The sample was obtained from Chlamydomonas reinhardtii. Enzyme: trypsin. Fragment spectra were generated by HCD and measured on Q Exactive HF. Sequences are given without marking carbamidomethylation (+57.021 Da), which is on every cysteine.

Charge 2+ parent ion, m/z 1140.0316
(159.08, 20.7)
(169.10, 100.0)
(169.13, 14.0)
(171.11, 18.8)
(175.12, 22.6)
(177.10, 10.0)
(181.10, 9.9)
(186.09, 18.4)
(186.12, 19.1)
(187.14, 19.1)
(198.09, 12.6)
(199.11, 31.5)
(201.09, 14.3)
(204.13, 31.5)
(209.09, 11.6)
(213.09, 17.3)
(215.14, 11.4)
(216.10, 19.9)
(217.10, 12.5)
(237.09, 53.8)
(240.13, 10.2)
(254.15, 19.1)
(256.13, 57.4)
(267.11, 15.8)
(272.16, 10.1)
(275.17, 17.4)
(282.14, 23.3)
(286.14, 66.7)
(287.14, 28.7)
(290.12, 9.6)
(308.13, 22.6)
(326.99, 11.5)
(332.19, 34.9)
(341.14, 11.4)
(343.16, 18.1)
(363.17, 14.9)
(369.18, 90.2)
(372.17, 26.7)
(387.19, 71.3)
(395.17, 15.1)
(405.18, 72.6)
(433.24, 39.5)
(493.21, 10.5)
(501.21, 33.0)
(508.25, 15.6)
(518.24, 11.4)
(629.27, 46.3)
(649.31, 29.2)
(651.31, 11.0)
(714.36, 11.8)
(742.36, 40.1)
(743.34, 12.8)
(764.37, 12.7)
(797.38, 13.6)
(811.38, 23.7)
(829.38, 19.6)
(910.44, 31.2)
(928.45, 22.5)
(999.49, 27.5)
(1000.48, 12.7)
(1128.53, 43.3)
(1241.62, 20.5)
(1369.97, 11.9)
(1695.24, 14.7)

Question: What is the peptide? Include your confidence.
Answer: AYHEQLSVAEITNAAFEPASM, 0.99

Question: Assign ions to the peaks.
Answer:
237.09 → y(2)
308.13 → y(3)
405.18 → y(4)
372.17 → b(3)
501.21 → b(4)
629.27 → b(5)
742.36 → b(6)
829.38 → b(7)
928.45 → b(8)
999.49 → b(9)
1128.53 → b(10)
1241.62 → b(11)
290.12 → y(3)-H2O
217.10 → b(2)-H2O
811.38 → b(7)-H2O
910.44 → b(8)-H2O
714.36 → a(6)
256.13 → int(PAS)
287.14 → int(TNA)
387.19 → int(SVAE)
395.17 → int(HEQ)
508.25 → int(HEQL)

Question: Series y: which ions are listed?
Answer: y2, y3 and y4.